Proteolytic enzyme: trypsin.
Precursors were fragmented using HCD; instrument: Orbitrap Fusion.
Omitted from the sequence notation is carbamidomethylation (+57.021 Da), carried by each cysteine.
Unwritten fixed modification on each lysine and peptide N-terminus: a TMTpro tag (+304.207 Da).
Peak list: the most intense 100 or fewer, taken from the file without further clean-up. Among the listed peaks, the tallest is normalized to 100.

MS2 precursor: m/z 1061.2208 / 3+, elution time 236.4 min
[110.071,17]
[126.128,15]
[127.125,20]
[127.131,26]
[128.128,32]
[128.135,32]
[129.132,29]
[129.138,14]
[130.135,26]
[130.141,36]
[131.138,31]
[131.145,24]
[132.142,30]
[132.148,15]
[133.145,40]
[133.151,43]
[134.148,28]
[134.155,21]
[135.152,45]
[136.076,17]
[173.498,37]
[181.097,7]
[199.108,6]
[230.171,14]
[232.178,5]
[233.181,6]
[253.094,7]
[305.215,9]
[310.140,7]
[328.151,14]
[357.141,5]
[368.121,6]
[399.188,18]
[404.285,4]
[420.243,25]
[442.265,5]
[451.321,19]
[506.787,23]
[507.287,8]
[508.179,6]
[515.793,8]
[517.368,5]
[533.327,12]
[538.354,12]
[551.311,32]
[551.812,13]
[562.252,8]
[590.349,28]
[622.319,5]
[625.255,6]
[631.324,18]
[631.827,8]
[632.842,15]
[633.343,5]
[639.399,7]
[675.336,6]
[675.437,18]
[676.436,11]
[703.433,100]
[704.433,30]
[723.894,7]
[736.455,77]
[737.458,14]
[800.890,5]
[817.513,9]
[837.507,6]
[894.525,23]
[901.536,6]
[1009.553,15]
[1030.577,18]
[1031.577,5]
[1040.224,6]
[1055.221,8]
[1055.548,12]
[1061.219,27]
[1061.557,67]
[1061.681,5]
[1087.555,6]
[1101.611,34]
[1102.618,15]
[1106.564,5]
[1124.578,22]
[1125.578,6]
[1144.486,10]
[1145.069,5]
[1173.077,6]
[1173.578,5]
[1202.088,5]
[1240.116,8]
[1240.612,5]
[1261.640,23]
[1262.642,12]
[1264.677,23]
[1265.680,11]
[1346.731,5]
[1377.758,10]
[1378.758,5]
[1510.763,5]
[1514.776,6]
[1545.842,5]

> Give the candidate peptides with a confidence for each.
DLGLPTEAYISVEEVHDDGTPTSK
Match confidence: 0.99
Close rivals: none

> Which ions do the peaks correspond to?
451.321 is y1 | 538.354 is y2 | 639.399 is y3 | 736.455 is y4 | 837.507 is y5 | 894.525 is y6 | 1009.553 is y7 | 1124.578 is y8 | 1261.640 is y9 | 631.324 is y9^2 | 1240.116 is y20^2 | 420.243 is b1 | 533.327 is b2 | 590.349 is b3 | 703.433 is b4 | 901.536 is b6 | 1030.577 is b7 | 1101.611 is b8 | 1264.677 is b9 | 1377.758 is b10 | 1173.077 is b19^2 | 1106.564 is y8-H2O | 622.319 is y9-H2O^2 | 800.890 is y12-H2O^2 | 1545.842 is b12-H2O | 675.437 is a4 | 1055.221 is precursor-H2O^3 | 1061.219 is precursor^3 | 181.097 is internal-PT-H2O | 199.108 is internal-PT | 253.094 is internal-HD | 310.140 is internal-PTE-H2O | 328.151 is internal-PTE | 368.121 is internal-HDD | 399.188 is internal-PTEA | 562.252 is internal-PTEAY | 675.336 is internal-PTEAYI | 110.071 is imm(H) | 136.076 is imm(Y) | 305.215 is whole tag | 126.128 is reporter | 127.125 is reporter | 127.131 is reporter | 128.128 is reporter | 128.135 is reporter | 129.132 is reporter | 129.138 is reporter | 130.135 is reporter | 130.141 is reporter | 131.138 is reporter | 131.145 is reporter | 132.142 is reporter | 132.148 is reporter | 133.145 is reporter | 133.151 is reporter | 134.148 is reporter | 134.155 is reporter | 135.152 is reporter | 631.827 is y9^2 iso1 | 676.436 is a4 iso1 | 704.433 is b4 iso1 | 737.458 is y4 iso1 | 1031.577 is b7 iso1 | 1055.548 is precursor-H2O^3 iso1 | 1061.557 is precursor^3 iso1 | 1102.618 is b8 iso1 | 1125.578 is y8 iso1 | 1173.578 is b19^2 iso1 | 1240.612 is y20^2 iso1 | 1262.642 is y9 iso1 | 1265.680 is b9 iso1 | 1378.758 is b10 iso1

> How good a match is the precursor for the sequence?
theoretical_mz=1061.2181; error=+2.6 ppm.